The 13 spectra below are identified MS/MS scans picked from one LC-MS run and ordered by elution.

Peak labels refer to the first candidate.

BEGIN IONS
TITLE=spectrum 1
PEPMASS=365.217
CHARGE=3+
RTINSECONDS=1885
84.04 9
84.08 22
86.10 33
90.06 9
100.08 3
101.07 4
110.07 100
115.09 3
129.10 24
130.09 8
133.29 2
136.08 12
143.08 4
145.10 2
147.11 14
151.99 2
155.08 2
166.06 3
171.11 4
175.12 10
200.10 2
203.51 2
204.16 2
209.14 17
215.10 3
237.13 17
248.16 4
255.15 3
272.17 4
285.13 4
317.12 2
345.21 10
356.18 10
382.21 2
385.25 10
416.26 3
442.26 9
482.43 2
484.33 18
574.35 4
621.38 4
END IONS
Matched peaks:
| m/z | ion |
|---|---|
| 175.12 | y1 +R |
| 272.17 | y2 +P |
| 385.25 | y3 +L |
| 484.33 | y4 +V |
| 621.38 | y5 +H |
| 237.13 | b2 +HV |
| 255.15 | y2-NH3 |
| 356.18 | b3-H2O |
| 209.14 | a2 |
| 86.10 | imm(L/I) |
| 110.07 | imm(H) |
Proposed sequence: HVHVHVLPR
Match probability: 99%
Runners-up: none close

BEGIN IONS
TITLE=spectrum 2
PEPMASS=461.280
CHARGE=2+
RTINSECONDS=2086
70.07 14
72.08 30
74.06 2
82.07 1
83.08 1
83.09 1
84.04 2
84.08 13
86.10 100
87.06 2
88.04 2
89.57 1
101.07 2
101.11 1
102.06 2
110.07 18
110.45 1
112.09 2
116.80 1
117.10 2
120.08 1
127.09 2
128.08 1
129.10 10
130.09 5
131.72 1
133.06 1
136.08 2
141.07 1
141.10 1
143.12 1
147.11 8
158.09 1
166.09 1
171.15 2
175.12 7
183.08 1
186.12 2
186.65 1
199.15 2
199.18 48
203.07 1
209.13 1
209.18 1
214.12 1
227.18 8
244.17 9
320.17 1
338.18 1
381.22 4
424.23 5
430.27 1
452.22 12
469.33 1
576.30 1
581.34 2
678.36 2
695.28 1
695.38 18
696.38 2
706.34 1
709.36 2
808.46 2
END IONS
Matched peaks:
| m/z | ion |
|---|---|
| 147.11 | y1 +K |
| 244.17 | y2 +P |
| 381.22 | y3 +H |
| 581.34 | y5 +SL |
| 695.38 | y6 +N |
| 808.46 | y7 +I |
| 227.18 | b2 +LI |
| 129.10 | y1-H2O |
| 130.09 | y1-NH3 |
| 678.36 | y6-NH3 |
| 199.18 | a2 |
| 320.17 | int(SLH-H2O) |
| 338.18 | int(SLH) |
| 452.22 | int(NSLH) |
| 70.07 | imm(P) |
| 84.08 | imm(K-NH3) |
| 86.10 | imm(L/I) |
| 87.06 | imm(N) |
| 101.11 | imm(K) |
| 110.07 | imm(H) |
Proposed sequence: LINSLHPK
Match probability: 98%
Runners-up: none close

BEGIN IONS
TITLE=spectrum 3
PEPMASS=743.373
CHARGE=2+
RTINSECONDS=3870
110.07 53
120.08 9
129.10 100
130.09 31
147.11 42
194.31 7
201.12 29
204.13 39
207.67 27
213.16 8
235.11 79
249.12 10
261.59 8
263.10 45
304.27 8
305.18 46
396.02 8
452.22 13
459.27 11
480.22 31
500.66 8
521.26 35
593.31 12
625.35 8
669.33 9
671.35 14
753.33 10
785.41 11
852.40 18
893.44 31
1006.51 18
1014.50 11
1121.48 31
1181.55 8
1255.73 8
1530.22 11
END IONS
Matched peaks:
| m/z | ion |
|---|---|
| 147.11 | y1 +K |
| 204.13 | y2 +G |
| 305.18 | y3 +T |
| 521.26 | y5 +SE |
| 893.44 | y8 +C[Carbamidomethyl]VI |
| 1006.51 | y9 +I |
| 480.22 | b4 |
| 593.31 | b5 +I |
| 753.33 | b6 +C[Carbamidomethyl] |
| 852.40 | b7 +V |
| 1181.55 | b10 +ISE |
| 129.10 | y1-H2O |
| 130.09 | y1-NH3 |
| 201.12 | a2 |
| 452.22 | a4 |
| 213.16 | int(VI) |
| 110.07 | imm(H) |
Proposed sequence: DLNHIC[Carbamidomethyl]VISETGK
Match probability: 99%
Runners-up: none close

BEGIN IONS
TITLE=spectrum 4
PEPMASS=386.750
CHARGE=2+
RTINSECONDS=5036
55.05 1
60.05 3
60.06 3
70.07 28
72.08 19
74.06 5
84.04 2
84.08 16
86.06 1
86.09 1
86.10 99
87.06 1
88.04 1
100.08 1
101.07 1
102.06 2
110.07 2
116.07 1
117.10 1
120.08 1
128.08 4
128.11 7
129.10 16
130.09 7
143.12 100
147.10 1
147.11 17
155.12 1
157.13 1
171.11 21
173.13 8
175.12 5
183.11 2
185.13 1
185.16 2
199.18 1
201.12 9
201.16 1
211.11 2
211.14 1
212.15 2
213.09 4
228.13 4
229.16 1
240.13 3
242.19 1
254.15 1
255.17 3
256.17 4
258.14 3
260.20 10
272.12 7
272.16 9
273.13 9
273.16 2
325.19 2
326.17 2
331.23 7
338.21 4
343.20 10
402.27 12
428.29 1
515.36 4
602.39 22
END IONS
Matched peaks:
| m/z | ion |
|---|---|
| 147.11 | y1 +K |
| 260.20 | y2 +L |
| 331.23 | y3 +A |
| 402.27 | y4 +A |
| 515.36 | y5 +L |
| 602.39 | y6 +S |
| 171.11 | b2 +GL |
| 258.14 | b3 +S |
| 129.10 | y1-H2O |
| 130.09 | y1-NH3 |
| 242.19 | y2-H2O |
| 240.13 | b3-H2O |
| 143.12 | a2 |
| 157.13 | int(LA-CO) |
| 173.13 | int(LS-CO) |
| 183.11 | int(LS-H2O) |
| 185.13 | int(LA) |
| 201.12 | int(LS) |
| 254.15 | int(SLA-H2O) |
| 256.17 | int(LAA) |
| 272.16 | int(SLA) |
| 343.20 | int(SLAA) |
| 60.05 | imm(S) |
| 84.08 | imm(K-NH3) |
| 86.10 | imm(L/I) |
Proposed sequence: GLSLAALK
Match probability: 99%
Runners-up: none close

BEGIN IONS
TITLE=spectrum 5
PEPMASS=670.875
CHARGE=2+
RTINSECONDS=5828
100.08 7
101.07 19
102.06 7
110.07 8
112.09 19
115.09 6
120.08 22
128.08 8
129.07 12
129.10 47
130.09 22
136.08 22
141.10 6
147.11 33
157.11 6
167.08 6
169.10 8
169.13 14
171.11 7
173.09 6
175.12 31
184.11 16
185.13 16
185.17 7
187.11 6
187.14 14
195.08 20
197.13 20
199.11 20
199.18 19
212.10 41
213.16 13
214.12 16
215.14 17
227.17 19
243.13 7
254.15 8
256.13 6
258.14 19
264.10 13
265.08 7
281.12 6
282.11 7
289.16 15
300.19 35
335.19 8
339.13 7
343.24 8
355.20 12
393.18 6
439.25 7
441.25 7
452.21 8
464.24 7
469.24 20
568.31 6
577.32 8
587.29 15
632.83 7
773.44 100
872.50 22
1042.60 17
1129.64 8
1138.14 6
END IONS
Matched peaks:
| m/z | ion |
|---|---|
| 147.11 | y1 +K |
| 335.19 | y3 +TS |
| 464.24 | y4 +E |
| 577.32 | y5 +L |
| 773.44 | y7 +PV |
| 872.50 | y8 +V |
| 1042.60 | y10 +GL |
| 1129.64 | y11 +S |
| 212.10 | b2 +NP |
| 469.24 | b5 +SGL |
| 568.31 | b6 +V |
| 129.10 | y1-H2O |
| 130.09 | y1-NH3 |
| 195.08 | b2-NH3 |
| 281.12 | b3-H2O |
| 282.11 | b3-NH3 |
| 339.13 | b4-NH3 |
| 452.21 | b5-NH3 |
| 184.11 | a2 |
| 441.25 | a5 |
| 258.14 | int(SGL) |
| 355.20 | int(PSGL) |
| 439.25 | int(PVLE) |
| 102.06 | imm(E) |
Proposed sequence: NPSGLVPVLETSK
Match probability: 99%
Runners-up: none close

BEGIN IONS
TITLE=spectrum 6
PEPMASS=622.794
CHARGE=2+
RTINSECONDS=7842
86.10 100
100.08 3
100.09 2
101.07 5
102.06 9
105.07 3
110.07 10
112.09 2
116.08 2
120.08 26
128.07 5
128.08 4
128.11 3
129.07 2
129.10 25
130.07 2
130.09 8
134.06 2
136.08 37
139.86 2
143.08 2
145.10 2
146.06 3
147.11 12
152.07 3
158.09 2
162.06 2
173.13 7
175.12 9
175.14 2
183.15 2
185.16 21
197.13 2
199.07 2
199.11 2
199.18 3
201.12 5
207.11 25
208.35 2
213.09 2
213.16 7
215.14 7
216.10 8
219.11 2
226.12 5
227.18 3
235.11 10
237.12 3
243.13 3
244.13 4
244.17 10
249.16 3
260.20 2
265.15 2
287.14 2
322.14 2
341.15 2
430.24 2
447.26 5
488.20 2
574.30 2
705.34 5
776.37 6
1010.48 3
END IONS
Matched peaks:
| m/z | ion |
|---|---|
| 147.11 | y1 +K |
| 244.17 | y2 +P |
| 430.24 | y3 +W |
| 574.30 | y5 +GS |
| 705.34 | y6 +M |
| 776.37 | y7 +A |
| 1010.48 | y9 +SF |
| 235.11 | b2 +AY |
| 322.14 | b3 +S |
| 129.10 | y1-H2O |
| 130.09 | y1-NH3 |
| 207.11 | a2 |
| 120.08 | imm(F) |
| 136.08 | imm(Y) |
Proposed sequence: AYSFAMGSWPK
Match probability: 99%
Runners-up: none close

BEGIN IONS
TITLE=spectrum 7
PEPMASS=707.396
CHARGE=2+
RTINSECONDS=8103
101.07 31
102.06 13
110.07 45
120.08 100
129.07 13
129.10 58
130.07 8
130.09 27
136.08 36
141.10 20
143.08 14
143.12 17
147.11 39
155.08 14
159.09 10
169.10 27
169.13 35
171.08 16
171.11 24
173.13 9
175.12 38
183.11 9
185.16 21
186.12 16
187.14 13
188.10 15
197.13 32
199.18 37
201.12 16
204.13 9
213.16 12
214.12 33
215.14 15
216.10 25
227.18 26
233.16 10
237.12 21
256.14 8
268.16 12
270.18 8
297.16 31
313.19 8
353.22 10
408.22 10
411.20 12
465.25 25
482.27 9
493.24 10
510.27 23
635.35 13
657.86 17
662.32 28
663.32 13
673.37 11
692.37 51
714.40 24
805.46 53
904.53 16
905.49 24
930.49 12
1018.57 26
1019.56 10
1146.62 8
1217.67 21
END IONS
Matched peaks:
| m/z | ion |
|---|---|
| 147.11 | y1 +K |
| 408.22 | y4 +GGF |
| 465.25 | y5 +G |
| 635.35 | y7 +GL |
| 692.37 | y8 +G |
| 805.46 | y9 +L |
| 904.53 | y10 +V |
| 1018.57 | y11 +N |
| 1146.62 | y12 +Q |
| 1217.67 | y13 +A |
| 657.86 | y14^2+ +P |
| 197.13 | b2 +VP |
| 268.16 | b3 +A |
| 510.27 | b5 +QN |
| 129.10 | y1-H2O |
| 130.09 | y1-NH3 |
| 493.24 | b5-NH3 |
| 169.13 | a2 |
| 482.27 | a5 |
| 270.18 | int(VLG) |
| 297.16 | int(PAQ) |
| 411.20 | int(PAQN) |
| 101.07 | imm(Q) |
| 120.08 | imm(F) |
Proposed sequence: VPAQNVLGGLGGGFK
Match probability: 99%
Runners-up: none close

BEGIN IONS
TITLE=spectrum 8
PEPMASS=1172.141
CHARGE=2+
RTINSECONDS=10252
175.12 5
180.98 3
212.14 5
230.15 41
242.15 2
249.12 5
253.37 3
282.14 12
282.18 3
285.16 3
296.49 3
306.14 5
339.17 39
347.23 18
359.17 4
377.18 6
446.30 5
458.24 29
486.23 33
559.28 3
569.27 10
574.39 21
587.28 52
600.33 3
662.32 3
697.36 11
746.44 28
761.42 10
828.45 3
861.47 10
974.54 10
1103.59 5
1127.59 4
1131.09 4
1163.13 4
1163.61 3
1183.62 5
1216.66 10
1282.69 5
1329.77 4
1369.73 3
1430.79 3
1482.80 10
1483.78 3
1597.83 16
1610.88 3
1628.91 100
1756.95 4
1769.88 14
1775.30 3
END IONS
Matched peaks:
| m/z | ion |
|---|---|
| 347.23 | y3 +TVK |
| 446.30 | y4 +V |
| 574.39 | y5 +K |
| 746.44 | y7 +GD |
| 861.47 | y8 +D |
| 974.54 | y9 +L |
| 1103.59 | y10 +E |
| 1216.66 | y11 +I |
| 1329.77 | y12 +I |
| 1430.79 | y13 +T |
| 1628.91 | y15 +PT |
| 282.14 | b3 +[Gln->pyro-Glu]-QVA |
| 339.17 | b4 +G |
| 486.23 | b5 +F |
| 587.28 | b6 +T |
| 1127.59 | b11 |
| 1369.73 | b13 +IE |
| 1482.80 | b14 +L |
| 1597.83 | b15 +D |
| 1769.88 | b17 +GD |
| 600.33 | y11-NH3^2+ |
| 1610.88 | y15-H2O |
| 569.27 | b6-H2O |
| 697.36 | b7-H2O |
| 458.24 | a5 |
| 559.28 | a6 |
| 1163.13 | precursor-H2O^2+ |
| 1163.61 | precursor-NH3^2+ |
| 212.14 | int(TK-H2O) |
| 230.15 | int(TK) |
| 249.12 | int(FT) |
| 306.14 | int(GFT) |
| 377.18 | int(AGFT) |
Proposed sequence: [Gln->pyro-Glu]-QVAGFTKPTTIIELDGDKVTVK
Match probability: 99%
Runners-up: none close

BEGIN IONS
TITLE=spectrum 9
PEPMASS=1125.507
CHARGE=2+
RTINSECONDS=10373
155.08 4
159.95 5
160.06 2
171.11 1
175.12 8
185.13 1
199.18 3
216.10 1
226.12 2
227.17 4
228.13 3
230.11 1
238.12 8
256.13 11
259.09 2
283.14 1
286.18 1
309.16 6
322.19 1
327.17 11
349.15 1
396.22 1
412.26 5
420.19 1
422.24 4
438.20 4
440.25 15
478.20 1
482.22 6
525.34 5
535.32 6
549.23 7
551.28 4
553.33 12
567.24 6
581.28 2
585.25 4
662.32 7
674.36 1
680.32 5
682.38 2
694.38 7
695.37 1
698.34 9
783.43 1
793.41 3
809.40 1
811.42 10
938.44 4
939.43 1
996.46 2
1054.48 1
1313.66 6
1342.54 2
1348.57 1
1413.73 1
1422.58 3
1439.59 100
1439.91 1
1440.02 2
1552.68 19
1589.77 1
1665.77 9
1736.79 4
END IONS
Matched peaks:
| m/z | ion |
|---|---|
| 175.12 | y1 +R |
| 322.19 | y2 +F |
| 482.22 | y3 +C[Carbamidomethyl] |
| 581.28 | y4 +V |
| 694.38 | y5 +L |
| 809.40 | y6 +D |
| 938.44 | y7 +E |
| 1342.54 | y10 +C[Carbamidomethyl]ED |
| 1439.59 | y11 +P |
| 1552.68 | y12 +L |
| 1665.77 | y13 +L |
| 1736.79 | y14 +A |
| 996.46 | y17^2+ +PGT |
| 259.09 | b2 +EE |
| 585.25 | b6 |
| 698.34 | b7 +L |
| 811.42 | b8 +L |
| 1422.58 | y11-NH3 |
| 939.43 | y16-NH3^2+ |
| 567.24 | b6-H2O |
| 680.32 | b7-H2O |
| 793.41 | b8-H2O |
| 783.43 | a8 |
| 155.08 | int(PG) |
| 185.13 | int(AL) |
| 199.18 | int(LL-CO) |
| 227.17 | int(LL) |
| 230.11 | int(GTA) |
| 238.12 | int(PGT-H2O) |
| 256.13 | int(PGT) |
| 286.18 | int(TAL) |
| 327.17 | int(PGTA) |
| 440.25 | int(PGTAL) |
| 553.33 | int(PGTALL) |
Proposed sequence: EEPGTALLPC[Carbamidomethyl]EDEDLVC[Carbamidomethyl]FR
Match probability: 99%
Runners-up: none close

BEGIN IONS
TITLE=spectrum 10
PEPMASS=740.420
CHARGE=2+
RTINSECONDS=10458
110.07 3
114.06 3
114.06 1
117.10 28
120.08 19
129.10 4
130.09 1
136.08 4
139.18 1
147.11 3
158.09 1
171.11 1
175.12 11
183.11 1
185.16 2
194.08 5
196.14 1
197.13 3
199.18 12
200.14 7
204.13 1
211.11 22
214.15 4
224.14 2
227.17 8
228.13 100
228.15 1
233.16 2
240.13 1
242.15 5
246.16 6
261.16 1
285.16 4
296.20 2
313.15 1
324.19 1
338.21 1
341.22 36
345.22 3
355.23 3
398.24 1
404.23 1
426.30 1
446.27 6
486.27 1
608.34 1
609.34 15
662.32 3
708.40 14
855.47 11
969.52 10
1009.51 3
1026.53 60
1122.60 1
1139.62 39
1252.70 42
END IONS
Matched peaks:
| m/z | ion |
|---|---|
| 175.12 | y1 +R |
| 246.16 | y2 +A |
| 345.22 | y3 +V |
| 446.27 | y4 +T |
| 609.34 | y5 +Y |
| 708.40 | y6 +V |
| 855.47 | y7 +F |
| 969.52 | y8 +N |
| 1026.53 | y9 +G |
| 1139.62 | y10 +L |
| 1252.70 | y11 +L |
| 228.13 | b2 +VQ |
| 341.22 | b3 +L |
| 158.09 | y1-NH3 |
| 1009.51 | y9-NH3 |
| 1122.60 | y10-NH3 |
| 211.11 | b2-NH3 |
| 324.19 | b3-NH3 |
| 608.34 | b6-NH3 |
| 200.14 | a2 |
| 171.11 | int(LG) |
| 199.18 | int(LL-CO) |
| 214.15 | int(QL-CO) |
| 227.17 | int(LL) |
| 242.15 | int(QL) |
| 285.16 | int(LGN) |
| 355.23 | int(QLL) |
| 398.24 | int(LLGN) |
| 120.08 | imm(F) |
| 136.08 | imm(Y) |
Proposed sequence: VQLLGNFVYTVAR
Match probability: 99%
Runners-up: none close

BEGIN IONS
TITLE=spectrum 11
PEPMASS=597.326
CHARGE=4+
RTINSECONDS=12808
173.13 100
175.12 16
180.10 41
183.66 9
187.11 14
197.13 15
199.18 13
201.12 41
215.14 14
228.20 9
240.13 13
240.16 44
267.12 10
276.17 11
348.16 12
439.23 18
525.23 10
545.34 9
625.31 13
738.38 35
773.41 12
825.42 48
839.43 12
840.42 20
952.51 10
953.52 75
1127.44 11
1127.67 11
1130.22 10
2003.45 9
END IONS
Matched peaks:
| m/z | ion |
|---|---|
| 175.12 | y1 +R |
| 276.17 | y2 +T |
| 439.23 | y3 +Y |
| 625.31 | y4 +W |
| 738.38 | y5 +L |
| 825.42 | y6 +S |
| 953.52 | y7 +K |
| 187.11 | b2 +VS |
| 348.16 | int(SIM[Oxidation]) |
Proposed sequence: VSIM[Oxidation]FEQLVEKIKSLWYTR
Match probability: 90%
Runners-up: none close

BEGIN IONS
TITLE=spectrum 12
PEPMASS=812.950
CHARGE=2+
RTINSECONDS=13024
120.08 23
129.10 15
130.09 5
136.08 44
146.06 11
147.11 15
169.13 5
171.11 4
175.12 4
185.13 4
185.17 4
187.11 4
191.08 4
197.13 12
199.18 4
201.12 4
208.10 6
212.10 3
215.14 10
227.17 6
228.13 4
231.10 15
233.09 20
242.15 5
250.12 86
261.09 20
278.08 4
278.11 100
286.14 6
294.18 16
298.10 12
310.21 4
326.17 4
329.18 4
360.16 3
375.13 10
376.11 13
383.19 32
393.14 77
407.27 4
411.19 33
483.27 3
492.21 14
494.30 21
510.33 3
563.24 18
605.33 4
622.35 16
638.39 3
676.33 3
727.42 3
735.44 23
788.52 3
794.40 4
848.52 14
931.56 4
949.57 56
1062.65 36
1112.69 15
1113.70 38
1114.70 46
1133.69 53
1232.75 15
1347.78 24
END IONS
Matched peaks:
| m/z | ion |
|---|---|
| 147.11 | y1 +K |
| 294.18 | y2 +F |
| 407.27 | y3 +L |
| 494.30 | y4 +S |
| 622.35 | y5 +Q |
| 735.44 | y6 +L |
| 848.52 | y7 +L |
| 949.57 | y8 +T |
| 1062.65 | y9 +I |
| 1133.69 | y10 +A |
| 1232.75 | y11 +V |
| 1347.78 | y12 +D |
| 278.11 | b2 +NY |
| 393.14 | b3 +D |
| 492.21 | b4 +V |
| 563.24 | b5 +A |
| 676.33 | b6 +I |
| 129.10 | y1-H2O |
| 130.09 | y1-NH3 |
| 605.33 | y5-NH3 |
| 931.56 | y8-H2O |
| 261.09 | b2-NH3 |
| 375.13 | b3-H2O |
| 376.11 | b3-NH3 |
| 250.12 | a2 |
| 171.11 | int(VA) |
| 185.13 | int(AI) |
| 197.13 | int(IT-H2O) |
| 199.18 | int(LL-CO) |
| 201.12 | int(SL) |
| 215.14 | int(IT) |
| 227.17 | int(LL) |
| 242.15 | int(LQ) |
| 286.14 | int(DVA) |
| 329.18 | int(LQS) |
| 120.08 | imm(F) |
| 136.08 | imm(Y) |
Proposed sequence: NYDVAITLLQSLFK
Match probability: 99%
Runners-up: none close

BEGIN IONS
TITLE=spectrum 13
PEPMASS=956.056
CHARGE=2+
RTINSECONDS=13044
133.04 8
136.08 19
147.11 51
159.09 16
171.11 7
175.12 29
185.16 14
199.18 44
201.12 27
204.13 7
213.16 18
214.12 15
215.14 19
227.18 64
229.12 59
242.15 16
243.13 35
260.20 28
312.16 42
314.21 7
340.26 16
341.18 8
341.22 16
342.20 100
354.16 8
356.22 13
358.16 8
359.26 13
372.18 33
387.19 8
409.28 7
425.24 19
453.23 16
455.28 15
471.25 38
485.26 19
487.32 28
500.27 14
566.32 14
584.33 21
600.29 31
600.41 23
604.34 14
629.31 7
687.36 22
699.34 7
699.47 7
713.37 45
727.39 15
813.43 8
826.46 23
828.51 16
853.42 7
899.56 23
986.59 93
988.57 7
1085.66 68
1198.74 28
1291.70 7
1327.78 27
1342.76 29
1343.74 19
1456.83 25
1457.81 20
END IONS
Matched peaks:
| m/z | ion |
|---|---|
| 147.11 | y1 +K |
| 260.20 | y2 +L |
| 359.26 | y3 +V |
| 487.32 | y4 +Q |
| 600.41 | y5 +L |
| 699.47 | y6 +V |
| 828.51 | y7 +E |
| 899.56 | y8 +A |
| 986.59 | y9 +S |
| 1085.66 | y10 +V |
| 1198.74 | y11 +L |
| 1327.78 | y12 +E |
| 1456.83 | y13 +E |
| 229.12 | b2 +LD |
| 342.20 | b3 +L |
| 455.28 | b4 +L |
| 584.33 | b5 +E |
| 713.37 | b6 +E |
| 826.46 | b7 +L |
| 566.32 | b5-H2O |
| 201.12 | a2 |
| 314.21 | a3 |
| 185.16 | int(LV-CO) |
| 199.18 | int(LL-CO) |
| 213.16 | int(LV) |
| 215.14 | int(LE-CO) |
| 227.18 | int(LL) |
| 242.15 | int(LQ) |
| 243.13 | int(LE) |
| 341.22 | int(VLQ) |
| 354.16 | int(LEE-H2O) |
| 356.22 | int(LLE) |
| 372.18 | int(LEE) |
| 387.19 | int(VSAE) |
| 471.25 | int(DLLE) |
| 485.26 | int(LLEE) |
Proposed sequence: LDLLEELVSAEVLQVLK
Match probability: 99%
Runners-up: none close

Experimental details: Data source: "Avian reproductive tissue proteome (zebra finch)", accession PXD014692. The sample was obtained from Taeniopygia guttata. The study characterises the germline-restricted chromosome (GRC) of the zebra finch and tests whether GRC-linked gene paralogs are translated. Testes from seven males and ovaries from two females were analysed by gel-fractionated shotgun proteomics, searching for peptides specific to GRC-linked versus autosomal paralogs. The sample: run type: fraction series; extract: RIPA buffer protein extract, SDS-PAGE in-gel tryptic digest. Proteins were digested with trypsin. Peptides were fragmented with HCD and the spectra were recorded on Q Exactive.